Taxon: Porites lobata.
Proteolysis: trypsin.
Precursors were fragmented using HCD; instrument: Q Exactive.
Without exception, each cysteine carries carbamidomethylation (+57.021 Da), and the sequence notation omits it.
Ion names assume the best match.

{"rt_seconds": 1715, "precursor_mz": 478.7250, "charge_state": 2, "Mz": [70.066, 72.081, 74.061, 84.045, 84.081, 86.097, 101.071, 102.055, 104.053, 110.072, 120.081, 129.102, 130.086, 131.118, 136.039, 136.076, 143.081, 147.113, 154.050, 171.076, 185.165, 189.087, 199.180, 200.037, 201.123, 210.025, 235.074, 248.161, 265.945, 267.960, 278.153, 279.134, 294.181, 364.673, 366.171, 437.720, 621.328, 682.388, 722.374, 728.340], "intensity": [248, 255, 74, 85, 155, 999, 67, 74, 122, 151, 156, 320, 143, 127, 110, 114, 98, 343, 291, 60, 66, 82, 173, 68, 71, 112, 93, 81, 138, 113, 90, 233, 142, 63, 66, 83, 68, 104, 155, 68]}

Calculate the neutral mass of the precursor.
955.435 Da, the result of (m/z minus 1.00728) times 2.

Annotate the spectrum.
- L/I immonium, 86.097
- y1, 147.113
- y1-18, 129.102
- y6, 722.374
- K-17 immonium, 84.081
- y1-17, 130.086
- M immonium, 104.053
- b2, 235.074
- y2, 278.153
- E-18 immonium, 84.045
- E immonium, 102.055
- T immonium, 74.061
- y5, 621.328
- b2-64, 171.076

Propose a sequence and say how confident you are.
SM(ox)TTELMK
Match confidence: firm